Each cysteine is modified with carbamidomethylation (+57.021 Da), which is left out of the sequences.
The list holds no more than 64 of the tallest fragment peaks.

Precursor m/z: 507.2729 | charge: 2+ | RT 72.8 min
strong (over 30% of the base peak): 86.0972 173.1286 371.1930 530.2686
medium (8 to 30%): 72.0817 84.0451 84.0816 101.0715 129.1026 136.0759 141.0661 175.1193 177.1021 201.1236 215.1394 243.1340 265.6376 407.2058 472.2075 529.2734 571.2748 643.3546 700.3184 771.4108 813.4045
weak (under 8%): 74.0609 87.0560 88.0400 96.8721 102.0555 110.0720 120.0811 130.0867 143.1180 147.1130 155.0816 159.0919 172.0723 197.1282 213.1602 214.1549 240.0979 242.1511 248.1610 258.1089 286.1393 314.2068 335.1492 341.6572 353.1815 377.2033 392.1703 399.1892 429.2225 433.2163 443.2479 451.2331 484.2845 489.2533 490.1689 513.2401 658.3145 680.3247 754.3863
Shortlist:
1) LEQLPGSNR (0.99)
Modified residues: none
Monoisotopic mass: 1012.5302 Da
Mass error: +1.1 ppm
Explained intensity: 51%
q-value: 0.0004
Measured neutral mass: 1012.531 Da
Peak assignments: imm E-H2O (84.0451), imm L/I (86.0972), imm N (87.0560), imm Q (101.0715), imm E (102.0555), internal PG (155.0816), y1 (175.1193), internal QL-CO (214.1549), a2 (215.1394), internal EQ-H2O (240.0979), internal QL (242.1511), b2 (243.1340), internal EQ (258.1089), y5^2 (265.6376), b3-H2O (353.1815), b3 (371.1930), y7-H2O^2 (377.2033), y4 (433.2163), y5-NH3 (513.2401), y5 (530.2686), y6 (643.3546), y7-NH3 (754.3863), y7 (771.4108)

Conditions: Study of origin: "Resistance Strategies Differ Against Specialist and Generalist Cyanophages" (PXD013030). Sample details: organism: Synechococcus; treatment: cyanophage infection. Digestion was done with trypsin. MS instrument: Q Exactive | fragmentation: HCD.